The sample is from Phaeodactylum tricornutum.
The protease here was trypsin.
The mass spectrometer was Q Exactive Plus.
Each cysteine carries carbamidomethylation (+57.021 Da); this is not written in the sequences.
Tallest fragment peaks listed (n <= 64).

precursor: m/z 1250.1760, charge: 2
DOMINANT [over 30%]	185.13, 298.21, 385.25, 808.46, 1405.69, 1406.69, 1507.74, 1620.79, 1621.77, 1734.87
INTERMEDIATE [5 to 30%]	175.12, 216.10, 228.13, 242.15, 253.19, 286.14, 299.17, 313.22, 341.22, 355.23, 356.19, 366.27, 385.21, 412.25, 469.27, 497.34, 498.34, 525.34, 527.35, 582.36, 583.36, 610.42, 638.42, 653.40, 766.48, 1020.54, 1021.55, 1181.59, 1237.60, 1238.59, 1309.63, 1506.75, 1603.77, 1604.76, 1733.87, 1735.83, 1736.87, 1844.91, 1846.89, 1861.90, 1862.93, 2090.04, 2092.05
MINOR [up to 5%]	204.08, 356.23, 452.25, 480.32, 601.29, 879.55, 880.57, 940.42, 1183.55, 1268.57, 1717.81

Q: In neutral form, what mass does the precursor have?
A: Evaluating 2 × (m/z − 1.00728) gives 2498.337 Da.

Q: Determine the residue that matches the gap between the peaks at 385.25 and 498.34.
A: The difference is 113.09, which corresponds to leucine or isoleucine (L/I), residue mass 113.08.

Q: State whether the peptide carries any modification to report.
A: Negative.

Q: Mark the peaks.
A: 175.12 is y1 +R; 385.25 is y3 +PL; 498.34 is y4 +L; 808.46 is y6 +YF; 1020.54 is y8 +PD; 1237.60 is y10 +GC; 1405.69 is y12 +PA; 1506.75 is y13 +T; 1620.79 is y14 +N; 1733.87 is y15 +I; 1861.90 is y16 +Q; 185.13 is b2 +IA; 298.21 is b3 +L; 525.34 is b6 +LGG; 638.42 is b7 +L; 766.48 is b8 +Q; 879.55 is b9 +I; 1603.77 is y14-NH3; 1844.91 is y16-NH3; 497.34 is a6; 610.42 is a7; 228.13 is int. LGG; 299.17 is int. GLQ; 341.22 is int. LLGG; 355.23 is int. LQI; 356.19 is int. QIN; 412.25 is int. GLQI; 469.27 is int. LQIN; 1021.55 is y8 iso1; 1406.69 is y12 iso1

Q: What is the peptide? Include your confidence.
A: IALLGGLQINTPAGCPDYFLPLR
Confidence in the match: firm, 99%
Lower-ranked matches: n/a

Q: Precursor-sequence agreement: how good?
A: The m/z calculates to 1250.1751, so the error is +0.8 ppm.